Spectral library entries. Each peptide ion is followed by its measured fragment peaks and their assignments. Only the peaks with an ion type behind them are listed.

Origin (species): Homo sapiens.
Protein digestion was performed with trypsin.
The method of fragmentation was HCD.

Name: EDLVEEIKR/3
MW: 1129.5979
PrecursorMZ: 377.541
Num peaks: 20
175.120 41 y1
185.166 26 int. LV-CO
201.124 36 int. DL-CO
208.653 11 y3^2
213.161 7 int. LV
227.067 14 b2-H2O
229.119 24 int. DL
264.170 18 y4-H2O^2
303.215 23 y2
328.691 100 y5-H2O^2
337.696 41 y5^2
340.151 6 b3-H2O
358.162 6 b3
387.231 84 y6^2
416.300 28 y3
443.774 15 y7^2
545.342 54 y4
656.375 6 y5-H2O
674.386 79 y5
773.457 14 y6
Assignment confidence: near certain

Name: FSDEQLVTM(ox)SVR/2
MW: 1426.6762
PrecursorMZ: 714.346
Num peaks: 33
120.081 100 imm. F
175.119 21 y1
203.066 8 int. SD
207.113 30 a2
235.108 17 b2
240.098 9 int. EQ-H2O
245.077 21 int. DE
258.108 10 int. EQ
274.187 8 y2
332.123 18 b3-H2O
350.134 24 b3
361.219 21 y3
373.135 14 int. DEQ
444.256 8 y4-CH4SO
451.182 9 a4
460.168 8 int. SDEQ
466.253 5 y8-H2O^2
479.177 14 b4
486.218 6 int. DEQL
508.253 16 y4
545.306 39 y5-CH4SO
590.209 5 b5-NH3
607.236 10 b5
609.303 83 y5
644.373 46 y6-CH4SO
708.370 88 y6
720.318 7 b6
757.457 37 y7-CH4SO
821.456 52 y7
885.516 15 y8-CH4SO
949.514 21 y8
1078.558 6 y9
1193.577 9 y10
Assignment confidence: near certain

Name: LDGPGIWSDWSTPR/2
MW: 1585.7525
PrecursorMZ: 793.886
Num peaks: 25
155.081 19 int. GP
175.119 10 y1
201.123 5 a2
212.103 21 int. GPG
229.118 4 b2
255.145 4 y2-NH3
268.165 11 int. PGI
272.171 21 y2
325.186 11 int. GPGI
327.129 13 int. DGPG
373.217 4 y3
412.217 8 a5
422.201 10 b5-H2O
440.213 12 b5
460.249 11 y4
525.301 9 a6
553.295 9 b6
646.331 31 y5
651.321 13 y11^2
761.349 12 y6
848.387 45 y7
1016.440 4 y8-H2O
1034.466 100 y8
1147.538 8 y9
1204.569 4 y10
Assignment confidence: near certain

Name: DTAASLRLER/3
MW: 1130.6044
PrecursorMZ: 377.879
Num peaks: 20
115.088 6 int. AA-CO
143.082 5 int. AA
175.120 13 y1
189.088 30 a2
199.073 13 b2-H2O
217.083 9 b2
270.108 3 b3-H2O
343.721 3 y5^2
387.237 15 y6^2
414.247 3 y7-NH3^2
417.248 4 y3
422.756 57 y7^2
449.269 2 y8-H2O^2
449.764 3 y8-NH3^2
458.275 100 y8^2
508.800 7 y9^2
556.324 4 y4-NH3
669.409 3 y5-NH3
756.440 8 y6-NH3
827.473 2 y7-NH3
Assignment confidence: near certain

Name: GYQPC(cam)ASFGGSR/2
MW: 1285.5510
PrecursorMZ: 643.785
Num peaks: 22
101.072 26 imm. Q
136.076 5 imm. Y
175.119 2 y1
193.098 25 a2
221.092 13 b2
258.091 3 int. PC(cam)
292.129 1 int. YQ
321.156 2 a3
329.128 1 int. PC(cam)A
349.151 6 b3
376.194 4 y4
421.185 2 y8^2
469.712 26 y9^2
523.263 4 y5
524.736 11 y10-H2O^2
610.295 9 y6
681.332 7 y7
841.364 7 y8
921.390 2 y9-NH3
938.417 100 y9
1049.448 3 y10-NH3
1066.476 2 y10
Assignment confidence: near certain